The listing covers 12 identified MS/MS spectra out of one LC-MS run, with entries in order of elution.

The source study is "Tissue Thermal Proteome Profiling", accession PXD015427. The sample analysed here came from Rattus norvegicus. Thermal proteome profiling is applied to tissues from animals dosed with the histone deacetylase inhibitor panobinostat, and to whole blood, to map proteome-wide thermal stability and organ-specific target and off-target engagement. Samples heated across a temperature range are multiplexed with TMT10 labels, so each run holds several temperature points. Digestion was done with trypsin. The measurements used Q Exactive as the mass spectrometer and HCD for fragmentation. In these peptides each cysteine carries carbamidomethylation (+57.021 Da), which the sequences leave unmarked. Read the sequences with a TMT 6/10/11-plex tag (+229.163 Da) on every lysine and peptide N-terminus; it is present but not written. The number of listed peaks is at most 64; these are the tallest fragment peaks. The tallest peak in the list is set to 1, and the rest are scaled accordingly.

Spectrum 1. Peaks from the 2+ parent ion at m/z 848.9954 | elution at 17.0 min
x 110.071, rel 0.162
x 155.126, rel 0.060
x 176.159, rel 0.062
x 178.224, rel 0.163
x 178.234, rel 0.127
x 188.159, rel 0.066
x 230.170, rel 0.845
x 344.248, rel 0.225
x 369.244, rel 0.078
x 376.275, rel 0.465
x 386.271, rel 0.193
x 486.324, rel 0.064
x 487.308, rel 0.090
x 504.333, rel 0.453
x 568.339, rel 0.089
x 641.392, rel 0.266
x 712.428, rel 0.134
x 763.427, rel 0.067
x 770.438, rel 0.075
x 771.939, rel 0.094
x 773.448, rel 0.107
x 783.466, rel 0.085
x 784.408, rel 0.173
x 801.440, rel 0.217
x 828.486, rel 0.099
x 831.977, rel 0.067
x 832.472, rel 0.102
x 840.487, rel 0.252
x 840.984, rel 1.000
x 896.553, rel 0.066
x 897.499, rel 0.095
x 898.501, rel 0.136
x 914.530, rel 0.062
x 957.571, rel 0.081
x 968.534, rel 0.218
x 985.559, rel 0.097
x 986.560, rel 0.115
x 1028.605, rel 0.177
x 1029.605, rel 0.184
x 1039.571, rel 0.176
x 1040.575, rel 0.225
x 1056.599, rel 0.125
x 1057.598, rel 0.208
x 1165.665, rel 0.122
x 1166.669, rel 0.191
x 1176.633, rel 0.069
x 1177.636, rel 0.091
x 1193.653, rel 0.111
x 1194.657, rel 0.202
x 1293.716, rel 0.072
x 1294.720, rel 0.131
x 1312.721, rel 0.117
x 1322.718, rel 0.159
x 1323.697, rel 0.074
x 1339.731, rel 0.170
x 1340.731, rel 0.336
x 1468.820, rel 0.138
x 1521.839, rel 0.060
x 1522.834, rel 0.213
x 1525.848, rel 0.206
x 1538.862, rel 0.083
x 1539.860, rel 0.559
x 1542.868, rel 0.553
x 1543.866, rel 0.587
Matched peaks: 376.275 (y1 +K), 504.333 (y2 +Q), 641.392 (y3 +H), 712.428 (y4 +A), 783.466 (y5 +A), 896.553 (y6 +L), 386.271 (b1 +R), 801.440 (b5), 914.530 (b6 +L), 985.559 (b7 +A), 1056.599 (b8 +A), 1193.653 (b9 +H), 486.324 (y2-H2O), 487.308 (y2-NH3), 1293.716 (y10-H2O), 568.339 (b3-NH3), 784.408 (b5-NH3), 897.499 (b6-NH3), 968.534 (b7-NH3), 1039.571 (b8-NH3), 1176.633 (b9-NH3), 773.448 (a5), 957.571 (a7), 1028.605 (a8), 1165.665 (a9), 840.487 (precursor-NH3^2), 110.071 (H immonium), 230.170 (cleaved tag), 986.560 (b7 isotope), 1029.605 (a8 isotope), 1040.575 (b8-NH3 isotope), 1177.636 (b9-NH3 isotope)
Proposed sequence: RAQSELAAHQK (almost certain)
Theoretical neutral mass: 1695.9786 Da

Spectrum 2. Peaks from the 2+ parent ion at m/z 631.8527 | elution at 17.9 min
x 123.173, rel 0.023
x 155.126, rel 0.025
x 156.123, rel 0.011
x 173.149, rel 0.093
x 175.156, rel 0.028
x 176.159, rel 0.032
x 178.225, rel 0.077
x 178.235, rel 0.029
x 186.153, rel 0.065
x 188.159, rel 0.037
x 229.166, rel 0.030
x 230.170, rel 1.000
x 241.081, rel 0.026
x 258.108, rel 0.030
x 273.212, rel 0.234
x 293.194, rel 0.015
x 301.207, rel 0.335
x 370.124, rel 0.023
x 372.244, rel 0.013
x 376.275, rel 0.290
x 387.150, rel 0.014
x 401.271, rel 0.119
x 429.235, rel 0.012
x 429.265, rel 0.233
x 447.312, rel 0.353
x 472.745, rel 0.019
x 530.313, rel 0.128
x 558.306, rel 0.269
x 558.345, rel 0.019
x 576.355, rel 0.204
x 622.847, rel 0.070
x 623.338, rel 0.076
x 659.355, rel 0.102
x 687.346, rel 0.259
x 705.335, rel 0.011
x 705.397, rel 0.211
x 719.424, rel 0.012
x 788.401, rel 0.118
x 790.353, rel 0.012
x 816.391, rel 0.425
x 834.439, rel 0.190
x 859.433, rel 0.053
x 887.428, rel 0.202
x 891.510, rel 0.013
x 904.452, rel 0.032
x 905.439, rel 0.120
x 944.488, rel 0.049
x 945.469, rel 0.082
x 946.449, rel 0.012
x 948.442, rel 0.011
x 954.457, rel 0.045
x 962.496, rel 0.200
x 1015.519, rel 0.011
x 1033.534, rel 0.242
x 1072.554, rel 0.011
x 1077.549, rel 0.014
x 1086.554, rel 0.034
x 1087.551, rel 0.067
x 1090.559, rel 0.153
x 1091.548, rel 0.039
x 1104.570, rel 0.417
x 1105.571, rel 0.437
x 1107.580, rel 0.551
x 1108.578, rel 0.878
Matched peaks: 376.275 (y1 +K), 447.312 (y2 +A), 576.355 (y3 +E), 705.397 (y4 +E), 834.439 (y5 +E), 962.496 (y6 +Q), 301.207 (b1 +A), 429.265 (b2 +Q), 558.306 (b3 +E), 687.346 (b4 +E), 816.391 (b5 +E), 887.428 (b6 +A), 558.345 (y3-H2O), 944.488 (y6-H2O), 945.469 (y6-NH3), 472.745 (y6-H2O^2), 273.212 (a1), 401.271 (a2), 530.313 (a3), 659.355 (a4), 788.401 (a5), 859.433 (a6), 622.847 (precursor-H2O^2), 623.338 (precursor-NH3^2), 258.108 (int. QE), 387.150 (int. QEE), 230.170 (cleaved tag)
Proposed sequence: AQEEEAK (almost certain)
Theoretical neutral mass: 1261.6920 Da

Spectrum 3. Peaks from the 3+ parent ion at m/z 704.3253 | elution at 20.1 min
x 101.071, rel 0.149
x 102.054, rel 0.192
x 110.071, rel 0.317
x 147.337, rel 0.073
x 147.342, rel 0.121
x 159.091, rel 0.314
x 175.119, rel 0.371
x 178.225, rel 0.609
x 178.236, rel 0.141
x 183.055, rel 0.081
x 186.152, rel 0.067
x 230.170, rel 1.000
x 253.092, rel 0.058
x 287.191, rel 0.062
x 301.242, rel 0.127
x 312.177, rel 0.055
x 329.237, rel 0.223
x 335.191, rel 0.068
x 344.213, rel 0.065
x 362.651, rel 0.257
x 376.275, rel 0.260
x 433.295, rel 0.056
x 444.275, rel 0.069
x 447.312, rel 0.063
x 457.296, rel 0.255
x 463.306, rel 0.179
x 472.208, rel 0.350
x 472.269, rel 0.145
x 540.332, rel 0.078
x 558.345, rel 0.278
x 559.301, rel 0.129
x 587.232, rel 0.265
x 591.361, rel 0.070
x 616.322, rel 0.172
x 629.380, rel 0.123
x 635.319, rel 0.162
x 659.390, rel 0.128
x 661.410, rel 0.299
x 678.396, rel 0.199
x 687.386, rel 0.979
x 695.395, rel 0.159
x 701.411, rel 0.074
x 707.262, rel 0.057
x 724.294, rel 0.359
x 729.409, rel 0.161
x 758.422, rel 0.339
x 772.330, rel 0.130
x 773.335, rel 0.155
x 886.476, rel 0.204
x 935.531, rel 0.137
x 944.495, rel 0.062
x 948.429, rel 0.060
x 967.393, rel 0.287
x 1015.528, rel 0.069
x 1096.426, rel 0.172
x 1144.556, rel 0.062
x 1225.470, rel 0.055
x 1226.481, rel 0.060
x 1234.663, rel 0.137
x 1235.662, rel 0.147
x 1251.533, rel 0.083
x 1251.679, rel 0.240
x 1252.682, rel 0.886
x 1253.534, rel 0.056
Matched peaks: 175.119 (y1 +R), 312.177 (y2 +H), 472.208 (y3 +C), 587.232 (y4 +D), 724.294 (y5 +H), 362.651 (y5^2), 967.393 (y7 +GW), 1096.426 (y8 +E), 1225.470 (y9 +E), 329.237 (b1 +V), 457.296 (b2 +Q), 558.345 (b3 +T), 687.386 (b4 +E), 758.422 (b5 +A), 886.476 (b6 +Q), 1015.528 (b7 +E), 1144.556 (b8 +E), 707.262 (y5-NH3), 540.332 (b3-H2O), 301.242 (a1), 659.390 (a4), 253.092 (int. HD), 101.071 (Q immonium), 102.054 (E immonium), 110.071 (H immonium), 159.091 (W immonium), 230.170 (cleaved tag), 1226.481 (y9 isotope)
Proposed sequence: VQTEAQEEGWHDCHR (almost certain)
Theoretical neutral mass: 2109.9489 Da

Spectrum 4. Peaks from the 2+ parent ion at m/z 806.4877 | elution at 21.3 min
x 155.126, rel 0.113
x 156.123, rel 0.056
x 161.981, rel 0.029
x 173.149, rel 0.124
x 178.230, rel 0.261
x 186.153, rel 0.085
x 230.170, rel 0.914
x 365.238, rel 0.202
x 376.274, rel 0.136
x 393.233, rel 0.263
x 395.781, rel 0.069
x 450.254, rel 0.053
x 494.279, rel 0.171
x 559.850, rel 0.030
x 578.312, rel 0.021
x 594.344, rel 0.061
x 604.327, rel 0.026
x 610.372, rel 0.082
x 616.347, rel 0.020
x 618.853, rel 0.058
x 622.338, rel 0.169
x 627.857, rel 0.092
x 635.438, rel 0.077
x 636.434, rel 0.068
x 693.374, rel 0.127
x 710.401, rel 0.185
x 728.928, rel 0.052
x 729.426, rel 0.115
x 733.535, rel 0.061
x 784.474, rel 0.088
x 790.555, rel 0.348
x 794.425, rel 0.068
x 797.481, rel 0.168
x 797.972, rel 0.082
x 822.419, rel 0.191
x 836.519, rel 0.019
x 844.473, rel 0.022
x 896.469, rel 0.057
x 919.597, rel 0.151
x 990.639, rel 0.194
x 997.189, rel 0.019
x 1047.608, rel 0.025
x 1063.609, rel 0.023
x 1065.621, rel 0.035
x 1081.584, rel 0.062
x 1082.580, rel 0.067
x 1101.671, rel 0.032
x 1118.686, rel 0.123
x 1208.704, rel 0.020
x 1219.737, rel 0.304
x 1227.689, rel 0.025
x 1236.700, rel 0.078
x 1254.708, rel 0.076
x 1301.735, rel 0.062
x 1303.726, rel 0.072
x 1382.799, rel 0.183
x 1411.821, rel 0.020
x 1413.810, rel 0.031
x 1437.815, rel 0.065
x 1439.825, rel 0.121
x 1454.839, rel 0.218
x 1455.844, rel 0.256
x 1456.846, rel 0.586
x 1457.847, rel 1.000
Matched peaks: 376.274 (y1 +K), 733.535 (y2 +K), 790.555 (y3 +G), 919.597 (y4 +E), 990.639 (y5 +A), 1118.686 (y6 +Q), 559.850 (y6^2), 1219.737 (y7 +T), 610.372 (y7^2), 393.233 (b1 +Y), 494.279 (b2 +T), 622.338 (b3 +Q), 693.374 (b4 +A), 822.419 (b5 +E), 1236.700 (b7 +GK), 618.853 (b7^2), 1101.671 (y6-NH3), 604.327 (b3-H2O), 365.238 (a1), 594.344 (a3), 794.425 (a5), 1208.704 (a7), 797.481 (precursor-H2O^2), 797.972 (precursor-NH3^2), 230.170 (cleaved tag)
Proposed sequence: YTQAEGKK (almost certain)
Theoretical neutral mass: 1610.9600 Da

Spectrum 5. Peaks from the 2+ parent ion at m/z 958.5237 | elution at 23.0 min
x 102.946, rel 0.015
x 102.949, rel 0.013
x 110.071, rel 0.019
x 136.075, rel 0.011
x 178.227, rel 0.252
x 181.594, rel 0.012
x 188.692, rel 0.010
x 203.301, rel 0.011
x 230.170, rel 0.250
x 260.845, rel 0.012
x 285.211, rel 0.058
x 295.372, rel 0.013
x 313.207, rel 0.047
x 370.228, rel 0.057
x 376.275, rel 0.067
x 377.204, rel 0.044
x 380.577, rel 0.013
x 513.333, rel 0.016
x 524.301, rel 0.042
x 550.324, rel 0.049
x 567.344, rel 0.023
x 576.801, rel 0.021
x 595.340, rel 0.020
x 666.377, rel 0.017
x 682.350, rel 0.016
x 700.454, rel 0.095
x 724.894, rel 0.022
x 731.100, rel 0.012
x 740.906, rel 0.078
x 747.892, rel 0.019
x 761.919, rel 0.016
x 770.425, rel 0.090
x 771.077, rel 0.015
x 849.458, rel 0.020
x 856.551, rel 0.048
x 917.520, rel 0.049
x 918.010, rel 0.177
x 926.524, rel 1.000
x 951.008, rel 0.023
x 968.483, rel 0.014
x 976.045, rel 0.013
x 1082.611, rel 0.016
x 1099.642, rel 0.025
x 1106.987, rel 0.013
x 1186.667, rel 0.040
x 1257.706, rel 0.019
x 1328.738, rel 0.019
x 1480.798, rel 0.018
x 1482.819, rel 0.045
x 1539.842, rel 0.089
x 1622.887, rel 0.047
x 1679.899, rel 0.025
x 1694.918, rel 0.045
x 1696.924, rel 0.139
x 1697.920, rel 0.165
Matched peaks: 376.275 (y1 +K), 700.454 (y4 +PNL), 856.551 (y5 +R), 1099.642 (y8 +GGE), 550.324 (y8^2), 1186.667 (y9 +S), 1257.706 (y10 +A), 1328.738 (y11 +A), 1482.819 (y13 +PG), 1539.842 (y14 +G), 770.425 (y14^2), 377.204 (b1 +M(+15.99)), 1082.611 (y8-NH3), 761.919 (y14-NH3^2), 370.228 (b2-CH4SO), 524.301 (b4-CH4SO), 595.340 (b5-CH4SO), 666.377 (b6-CH4SO), 926.524 (precursor-CH4SO^2), 230.170 (cleaved tag)
Proposed sequence: M(+15.99)GPGAASGGERPNLK (almost certain)
Theoretical neutral mass: 1915.0351 Da

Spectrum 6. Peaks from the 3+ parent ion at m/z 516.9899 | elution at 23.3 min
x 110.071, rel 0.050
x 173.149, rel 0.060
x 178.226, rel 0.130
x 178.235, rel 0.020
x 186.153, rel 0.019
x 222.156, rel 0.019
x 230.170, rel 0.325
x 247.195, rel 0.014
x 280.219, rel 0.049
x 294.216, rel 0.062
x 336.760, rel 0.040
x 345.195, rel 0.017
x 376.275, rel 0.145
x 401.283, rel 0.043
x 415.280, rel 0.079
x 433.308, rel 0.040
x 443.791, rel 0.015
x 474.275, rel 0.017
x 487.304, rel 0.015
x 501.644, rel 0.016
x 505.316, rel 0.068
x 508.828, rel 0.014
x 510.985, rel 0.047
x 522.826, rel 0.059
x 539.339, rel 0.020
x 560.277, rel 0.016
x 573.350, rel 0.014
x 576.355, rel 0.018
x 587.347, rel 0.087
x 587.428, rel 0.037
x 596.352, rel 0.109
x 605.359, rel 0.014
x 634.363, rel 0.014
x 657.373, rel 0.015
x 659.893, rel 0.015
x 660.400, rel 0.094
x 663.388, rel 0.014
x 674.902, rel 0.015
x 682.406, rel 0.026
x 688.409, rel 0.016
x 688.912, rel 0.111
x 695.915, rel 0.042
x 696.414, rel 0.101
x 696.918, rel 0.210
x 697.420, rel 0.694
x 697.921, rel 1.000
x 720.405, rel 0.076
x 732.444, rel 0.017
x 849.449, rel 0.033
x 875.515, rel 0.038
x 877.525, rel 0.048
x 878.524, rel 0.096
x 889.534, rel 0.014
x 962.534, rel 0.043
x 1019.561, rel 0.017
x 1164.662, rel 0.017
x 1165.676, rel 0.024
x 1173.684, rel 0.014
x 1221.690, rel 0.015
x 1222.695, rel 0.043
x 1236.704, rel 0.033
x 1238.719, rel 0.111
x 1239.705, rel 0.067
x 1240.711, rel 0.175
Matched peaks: 376.275 (y1 +K), 505.316 (y2 +E), 576.355 (y3 +A), 663.388 (y4 +S), 720.405 (y5 +G), 849.449 (y6 +E), 962.534 (y7 +L), 587.428 (b1 +K), 294.216 (b1^2), 415.280 (b3^2 +LE), 443.791 (b4^2 +G), 487.304 (b5^2 +S), 522.826 (b6^2 +A), 1173.684 (b7 +E), 587.347 (b7^2), 510.985 (precursor-H2O^3), 230.170 (cleaved tag)
Proposed sequence: KLEGSAEK (almost certain)
Theoretical neutral mass: 1547.9491 Da

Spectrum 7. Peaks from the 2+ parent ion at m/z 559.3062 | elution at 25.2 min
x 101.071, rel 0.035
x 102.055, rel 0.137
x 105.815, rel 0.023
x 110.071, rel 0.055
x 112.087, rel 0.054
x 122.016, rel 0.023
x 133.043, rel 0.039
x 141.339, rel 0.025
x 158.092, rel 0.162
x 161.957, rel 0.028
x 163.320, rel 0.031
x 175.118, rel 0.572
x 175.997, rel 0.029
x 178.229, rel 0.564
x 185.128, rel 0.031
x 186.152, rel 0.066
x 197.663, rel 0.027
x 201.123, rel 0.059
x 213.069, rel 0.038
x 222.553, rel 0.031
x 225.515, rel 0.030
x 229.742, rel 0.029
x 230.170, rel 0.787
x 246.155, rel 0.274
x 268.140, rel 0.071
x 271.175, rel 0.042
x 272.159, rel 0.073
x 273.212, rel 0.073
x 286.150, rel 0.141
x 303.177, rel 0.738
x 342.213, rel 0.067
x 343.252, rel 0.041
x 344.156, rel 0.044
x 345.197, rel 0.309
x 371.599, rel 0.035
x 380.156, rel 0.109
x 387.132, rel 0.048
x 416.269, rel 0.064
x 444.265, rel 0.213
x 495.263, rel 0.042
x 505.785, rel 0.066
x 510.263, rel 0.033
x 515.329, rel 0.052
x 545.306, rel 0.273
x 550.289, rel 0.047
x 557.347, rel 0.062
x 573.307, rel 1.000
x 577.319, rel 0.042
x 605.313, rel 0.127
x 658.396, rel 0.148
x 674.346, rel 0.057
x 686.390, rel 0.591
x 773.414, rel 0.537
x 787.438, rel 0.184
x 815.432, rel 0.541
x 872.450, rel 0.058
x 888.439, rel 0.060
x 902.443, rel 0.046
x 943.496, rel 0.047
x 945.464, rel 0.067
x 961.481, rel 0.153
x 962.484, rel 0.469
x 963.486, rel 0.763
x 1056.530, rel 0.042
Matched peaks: 175.118 (y1 +R), 303.177 (y2 +Q), 545.306 (y4 +LE), 674.346 (y5 +E), 773.414 (y6 +V), 345.197 (b1 +D), 444.265 (b2 +V), 573.307 (b3 +E), 686.390 (b4 +L), 815.432 (b5 +E), 943.496 (b6 +Q), 158.092 (y1-NH3), 286.150 (y2-NH3), 416.269 (a2), 658.396 (a4), 787.438 (a5), 101.071 (Q immonium), 102.055 (E immonium), 112.087 (R-NH3 immonium), 230.170 (cleaved tag)
Proposed sequence: DVELEQR (highly likely)
Theoretical neutral mass: 1116.5978 Da

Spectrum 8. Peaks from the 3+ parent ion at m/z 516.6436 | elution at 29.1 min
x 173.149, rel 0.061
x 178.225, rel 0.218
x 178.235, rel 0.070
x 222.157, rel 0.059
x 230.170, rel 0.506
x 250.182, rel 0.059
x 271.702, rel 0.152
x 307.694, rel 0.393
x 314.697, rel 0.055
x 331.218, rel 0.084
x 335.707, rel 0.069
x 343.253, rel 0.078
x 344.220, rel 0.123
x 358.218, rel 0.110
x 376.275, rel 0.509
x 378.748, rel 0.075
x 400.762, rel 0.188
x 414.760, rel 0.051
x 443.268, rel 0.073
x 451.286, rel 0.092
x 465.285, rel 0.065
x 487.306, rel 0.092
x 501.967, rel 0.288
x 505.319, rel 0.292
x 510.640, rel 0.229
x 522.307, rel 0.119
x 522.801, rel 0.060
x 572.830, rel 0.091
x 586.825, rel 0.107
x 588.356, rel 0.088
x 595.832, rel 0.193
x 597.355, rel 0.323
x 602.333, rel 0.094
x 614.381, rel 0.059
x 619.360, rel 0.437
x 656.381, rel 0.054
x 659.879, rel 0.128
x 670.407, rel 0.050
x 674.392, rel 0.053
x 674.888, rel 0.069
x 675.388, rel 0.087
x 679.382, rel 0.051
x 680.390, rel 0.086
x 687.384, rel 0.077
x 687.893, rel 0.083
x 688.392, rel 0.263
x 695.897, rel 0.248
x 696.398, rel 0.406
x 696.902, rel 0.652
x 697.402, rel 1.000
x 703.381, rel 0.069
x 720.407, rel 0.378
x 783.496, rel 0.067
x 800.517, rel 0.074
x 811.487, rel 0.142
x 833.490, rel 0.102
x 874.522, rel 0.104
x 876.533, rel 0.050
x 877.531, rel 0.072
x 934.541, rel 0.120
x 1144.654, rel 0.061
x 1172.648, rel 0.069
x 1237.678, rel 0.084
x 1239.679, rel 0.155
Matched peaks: 376.275 (y1 +K), 505.319 (y2 +E), 619.360 (y3 +N), 720.407 (y4 +T), 833.490 (y5 +L), 934.541 (y6 +T), 343.253 (b1 +L), 250.182 (b2^2 +R), 614.381 (b3 +D), 307.694 (b3^2), 358.218 (b4^2 +T), 414.760 (b5^2 +L), 465.285 (b6^2 +T), 522.307 (b7^2 +N), 1172.648 (b8 +E), 586.825 (b8^2), 487.306 (y2-H2O), 602.333 (y3-NH3), 703.381 (y4-NH3), 597.355 (b3-NH3), 811.487 (b5-NH3), 1144.654 (a8), 510.640 (precursor-H2O^3), 230.170 (cleaved tag)
Proposed sequence: LRDTLTNEK (almost certain)
Theoretical neutral mass: 1546.9085 Da

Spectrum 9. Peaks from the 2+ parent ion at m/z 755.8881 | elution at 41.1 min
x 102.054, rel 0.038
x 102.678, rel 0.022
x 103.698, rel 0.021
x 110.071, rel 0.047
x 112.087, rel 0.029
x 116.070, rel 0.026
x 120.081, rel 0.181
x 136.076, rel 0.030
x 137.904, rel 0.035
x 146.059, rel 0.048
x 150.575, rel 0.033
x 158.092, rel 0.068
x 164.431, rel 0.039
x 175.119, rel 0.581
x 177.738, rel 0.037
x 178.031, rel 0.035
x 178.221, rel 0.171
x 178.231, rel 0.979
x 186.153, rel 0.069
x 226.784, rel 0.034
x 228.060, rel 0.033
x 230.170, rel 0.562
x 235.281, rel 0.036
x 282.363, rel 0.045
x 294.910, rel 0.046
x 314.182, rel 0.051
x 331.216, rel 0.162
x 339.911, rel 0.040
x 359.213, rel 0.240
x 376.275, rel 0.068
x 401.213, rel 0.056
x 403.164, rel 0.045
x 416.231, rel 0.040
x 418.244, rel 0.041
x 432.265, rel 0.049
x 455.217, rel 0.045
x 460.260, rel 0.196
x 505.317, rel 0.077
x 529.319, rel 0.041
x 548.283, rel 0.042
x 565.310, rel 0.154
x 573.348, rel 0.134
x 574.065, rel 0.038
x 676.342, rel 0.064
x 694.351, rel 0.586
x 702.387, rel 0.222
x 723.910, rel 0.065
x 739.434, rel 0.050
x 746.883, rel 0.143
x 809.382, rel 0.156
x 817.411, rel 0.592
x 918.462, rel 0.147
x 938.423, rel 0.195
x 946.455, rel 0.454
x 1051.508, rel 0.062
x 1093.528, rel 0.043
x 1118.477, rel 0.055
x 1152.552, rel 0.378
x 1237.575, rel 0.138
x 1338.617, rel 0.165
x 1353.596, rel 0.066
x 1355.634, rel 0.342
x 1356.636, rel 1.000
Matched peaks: 175.119 (y1 +R), 418.244 (y4 +SGV), 565.310 (y5 +F), 694.351 (y6 +E), 809.382 (y7 +D), 938.423 (y8 +E), 1051.508 (y9 +L), 1152.552 (y10 +T), 359.213 (b1 +E), 460.260 (b2 +T), 573.348 (b3 +L), 702.387 (b4 +E), 817.411 (b5 +D), 946.455 (b6 +E), 1093.528 (b7 +F), 1237.575 (b9 +SG), 158.092 (y1-NH3), 314.182 (y3-NH3), 401.213 (y4-NH3), 548.283 (y5-NH3), 676.342 (y6-H2O), 331.216 (a1), 432.265 (a2), 918.462 (a6), 746.883 (precursor-H2O^2), 102.054 (E immonium), 112.087 (R-NH3 immonium), 120.081 (F immonium), 230.170 (cleaved tag)
Proposed sequence: ETLEDEFSGVR (highly likely)
Theoretical neutral mass: 1509.7514 Da

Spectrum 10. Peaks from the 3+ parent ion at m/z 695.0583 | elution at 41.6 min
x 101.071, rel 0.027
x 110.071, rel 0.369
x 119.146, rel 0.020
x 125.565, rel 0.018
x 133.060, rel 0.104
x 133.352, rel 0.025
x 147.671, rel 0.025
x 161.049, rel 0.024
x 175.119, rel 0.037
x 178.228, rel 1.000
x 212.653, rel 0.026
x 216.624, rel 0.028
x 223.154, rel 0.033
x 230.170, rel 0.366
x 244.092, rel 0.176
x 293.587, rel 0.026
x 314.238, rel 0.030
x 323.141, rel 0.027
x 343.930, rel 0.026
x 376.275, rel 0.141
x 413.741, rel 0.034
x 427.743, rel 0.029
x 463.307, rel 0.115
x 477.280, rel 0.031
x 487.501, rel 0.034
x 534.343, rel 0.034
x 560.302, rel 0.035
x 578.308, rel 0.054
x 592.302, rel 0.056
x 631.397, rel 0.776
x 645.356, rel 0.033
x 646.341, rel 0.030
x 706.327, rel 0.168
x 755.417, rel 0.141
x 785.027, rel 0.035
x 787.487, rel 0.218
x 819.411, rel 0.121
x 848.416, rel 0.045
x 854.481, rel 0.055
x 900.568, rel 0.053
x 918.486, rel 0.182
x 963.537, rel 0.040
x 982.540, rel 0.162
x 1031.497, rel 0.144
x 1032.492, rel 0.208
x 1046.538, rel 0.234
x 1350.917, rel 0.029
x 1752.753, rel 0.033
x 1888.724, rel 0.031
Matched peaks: 376.275 (y1 +K), 463.307 (y2 +S), 534.343 (y3 +A), 631.397 (y4 +P), 787.487 (y6 +GV), 900.568 (y7 +I), 706.327 (b4), 819.411 (b5 +L), 918.486 (b6 +V), 1046.538 (b7 +Q), 592.302 (b8^2 +H), 223.154 (y2-H2O^2), 755.417 (b5-CH4SO), 854.481 (b6-CH4SO), 982.540 (b7-CH4SO), 101.071 (Q immonium), 110.071 (H immonium), 230.170 (cleaved tag)
Proposed sequence: AEM(+15.99)ELVQHIGVPASK (almost certain)
Theoretical neutral mass: 2082.1549 Da

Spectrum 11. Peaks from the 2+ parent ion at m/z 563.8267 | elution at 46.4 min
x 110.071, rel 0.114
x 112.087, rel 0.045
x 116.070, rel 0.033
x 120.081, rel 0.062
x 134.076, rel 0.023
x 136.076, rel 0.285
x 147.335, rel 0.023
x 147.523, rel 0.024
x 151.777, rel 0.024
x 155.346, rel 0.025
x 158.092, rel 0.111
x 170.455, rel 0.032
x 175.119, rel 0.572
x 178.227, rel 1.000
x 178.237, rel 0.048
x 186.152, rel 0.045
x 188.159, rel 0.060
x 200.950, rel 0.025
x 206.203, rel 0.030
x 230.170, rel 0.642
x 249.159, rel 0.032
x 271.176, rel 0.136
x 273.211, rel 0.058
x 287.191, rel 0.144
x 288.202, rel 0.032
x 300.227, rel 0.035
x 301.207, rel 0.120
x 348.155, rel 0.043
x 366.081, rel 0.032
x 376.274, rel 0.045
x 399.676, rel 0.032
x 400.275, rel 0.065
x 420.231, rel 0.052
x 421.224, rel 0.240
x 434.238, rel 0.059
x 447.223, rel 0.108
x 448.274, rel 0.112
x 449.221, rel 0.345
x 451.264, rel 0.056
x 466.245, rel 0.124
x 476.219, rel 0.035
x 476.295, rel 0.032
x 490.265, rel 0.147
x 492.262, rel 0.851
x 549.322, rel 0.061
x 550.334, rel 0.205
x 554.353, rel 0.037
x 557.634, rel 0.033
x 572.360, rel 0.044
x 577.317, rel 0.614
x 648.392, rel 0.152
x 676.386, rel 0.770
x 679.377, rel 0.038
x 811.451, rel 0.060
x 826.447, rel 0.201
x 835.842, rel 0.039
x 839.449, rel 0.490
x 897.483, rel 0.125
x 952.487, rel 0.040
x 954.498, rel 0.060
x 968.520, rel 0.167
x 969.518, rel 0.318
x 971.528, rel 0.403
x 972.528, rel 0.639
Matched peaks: 175.119 (y1 +R), 288.202 (y2 +I), 451.264 (y3 +Y), 550.334 (y4 +V), 679.377 (y5 +E), 826.447 (y6 +F), 301.207 (b1 +A), 448.274 (b2 +F), 577.317 (b3 +E), 676.386 (b4 +V), 839.449 (b5 +Y), 158.092 (y1-NH3), 271.176 (y2-NH3), 434.238 (y3-NH3), 273.211 (a1), 549.322 (a3), 648.392 (a4), 811.451 (a5), 112.087 (R-NH3 immonium), 120.081 (F immonium), 136.076 (Y immonium), 230.170 (cleaved tag)
Proposed sequence: AFEVYIR (almost certain)
Theoretical neutral mass: 1125.6385 Da

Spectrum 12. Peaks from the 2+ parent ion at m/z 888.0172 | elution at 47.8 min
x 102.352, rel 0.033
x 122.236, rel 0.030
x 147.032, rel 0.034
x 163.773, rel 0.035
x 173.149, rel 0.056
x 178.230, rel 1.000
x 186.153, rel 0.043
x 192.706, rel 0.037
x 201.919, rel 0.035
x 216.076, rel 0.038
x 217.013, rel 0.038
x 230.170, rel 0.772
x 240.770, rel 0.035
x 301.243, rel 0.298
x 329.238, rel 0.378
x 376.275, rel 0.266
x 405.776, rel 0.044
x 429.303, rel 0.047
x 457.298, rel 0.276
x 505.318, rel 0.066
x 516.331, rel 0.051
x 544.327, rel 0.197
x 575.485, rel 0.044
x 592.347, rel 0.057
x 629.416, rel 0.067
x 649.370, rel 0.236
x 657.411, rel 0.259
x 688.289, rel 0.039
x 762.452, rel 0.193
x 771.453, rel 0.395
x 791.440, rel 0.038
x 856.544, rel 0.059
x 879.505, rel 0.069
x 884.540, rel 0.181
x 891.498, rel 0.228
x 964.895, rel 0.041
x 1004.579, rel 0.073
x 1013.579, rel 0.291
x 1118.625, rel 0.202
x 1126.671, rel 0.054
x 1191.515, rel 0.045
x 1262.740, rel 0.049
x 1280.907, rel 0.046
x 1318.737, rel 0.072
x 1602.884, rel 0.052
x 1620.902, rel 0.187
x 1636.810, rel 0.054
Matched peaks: 376.275 (y1 +K), 505.318 (y2 +E), 592.347 (y3 +S), 649.370 (y4 +G), 762.452 (y5 +I), 891.498 (y6 +E), 1004.579 (y7 +I), 1118.625 (y8 +N), 1318.737 (y10 +SL), 329.238 (b1 +V), 457.298 (b2 +Q), 544.327 (b3 +S), 657.411 (b4 +L), 771.453 (b5 +N), 884.540 (b6 +I), 1013.579 (b7 +E), 1126.671 (b8 +I), 301.243 (a1), 429.303 (a2), 516.331 (a3), 629.416 (a4), 856.544 (a6), 879.505 (precursor-NH3^2), 230.170 (cleaved tag)
Proposed sequence: VQSLNIEIGSEK (almost certain)
Theoretical neutral mass: 1774.0242 Da